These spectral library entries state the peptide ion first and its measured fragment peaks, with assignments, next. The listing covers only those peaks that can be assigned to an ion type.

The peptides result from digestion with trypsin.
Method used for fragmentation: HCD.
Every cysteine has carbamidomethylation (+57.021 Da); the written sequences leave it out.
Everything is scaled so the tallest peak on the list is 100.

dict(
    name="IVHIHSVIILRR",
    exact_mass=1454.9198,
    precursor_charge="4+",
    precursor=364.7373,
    MZ=np.array([856.572, 839.548, 670.473, 557.389, 553.861, 540.361, 497.320, 488.810, 428.789, 350.219, 185.165, 175.119, 110.072]),
    rel_int=np.array([9, 10, 8, 9, 22, 9, 32, 8, 9, 13, 24, 60, 100]),
    label=["y7", "y7-NH3", "y5", "y4", "y9(2+)", "y4-NH3", "y8(2+)", "y8-NH3(2+)", "y7(2+)", "b3", "a2", "y1", "immonium H"]
)
Estimated confidence: almost certain, 99%

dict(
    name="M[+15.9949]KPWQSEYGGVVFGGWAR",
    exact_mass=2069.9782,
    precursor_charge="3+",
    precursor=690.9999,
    MZ=np.array([1279.580, 1180.509, 1168.588, 1005.529, 948.506, 903.402, 891.486, 792.415, 693.346, 628.273, 546.278, 489.257, 412.197, 284.139, 276.138, 256.145, 221.092, 212.139, 175.119, 159.092, 136.076, 120.081]),
    rel_int=np.array([9, 13, 10, 24, 10, 6, 7, 62, 100, 7, 72, 12, 13, 11, 11, 7, 6, 8, 25, 11, 45, 31]),
    label=["b11", "b10", "y11", "y10", "y9", "b7", "y8", "y7", "y6", "internal PWQSE", "y5", "y4", "internal PWQ", "internal PW", "b2", "internal PW-CO", "internal YG", "b2-CH4SO", "y1", "immonium W", "immonium Y", "immonium F"]
)
Estimated confidence: almost certain, 99%

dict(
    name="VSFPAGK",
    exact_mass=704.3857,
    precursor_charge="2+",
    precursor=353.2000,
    MZ=np.array([606.325, 519.294, 372.224, 275.172, 245.128, 235.108, 226.119, 217.134, 207.113, 204.135, 187.108, 186.124, 169.097, 159.113, 147.113, 130.087, 129.103, 120.081]),
    rel_int=np.array([28, 21, 100, 19, 8, 5, 11, 6, 9, 32, 15, 7, 13, 41, 11, 5, 16, 48]),
    label=["y6", "y5", "y4", "y3", "internal FP", "internal SF", "internal PAG", "internal FP-CO", "internal SF-CO", "y2", "b2", "y2-H2O", "b2-H2O", "a2", "y1", "y1-NH3", "y1-H2O", "immonium F"]
)
Estimated confidence: almost certain, 99%

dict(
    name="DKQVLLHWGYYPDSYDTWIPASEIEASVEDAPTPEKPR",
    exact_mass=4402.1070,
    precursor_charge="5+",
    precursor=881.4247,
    MZ=np.array([1525.750, 1403.711, 1396.709, 1325.670, 1139.570, 1135.025, 1134.527, 1068.546, 1041.483, 1032.476, 1012.003, 1010.529, 990.961, 963.476, 927.958, 895.500, 824.463, 819.920, 702.358, 675.004, 627.299, 626.363, 578.209, 498.256, 400.267, 385.172, 272.172, 169.097, 159.092, 141.102, 136.076]),
    rel_int=np.array([7, 9, 8, 10, 13, 16, 6, 7, 15, 10, 100, 8, 9, 7, 11, 20, 26, 6, 8, 13, 8, 17, 11, 10, 6, 13, 10, 9, 74, 6, 15]),
    label=["y14", "b11", "y13", "y12", "y10", "b18(2+) 13C", "b18(2+)", "y20(2+)", "b17(2+)", "b17-H2O(2+)", "y19(2+)", "y9", "b16(2+)", "y18(2+)", "y17(2+)", "y8", "y7", "y15(2+)", "b11(2+)", "y19(3+)", "internal PASEIE", "y5", "internal PDSYD", "internal PASEI", "y3", "internal PASE", "y2", "internal PA", "immonium W", "internal PA-CO", "immonium Y"]
)
Estimated confidence: almost certain, 99%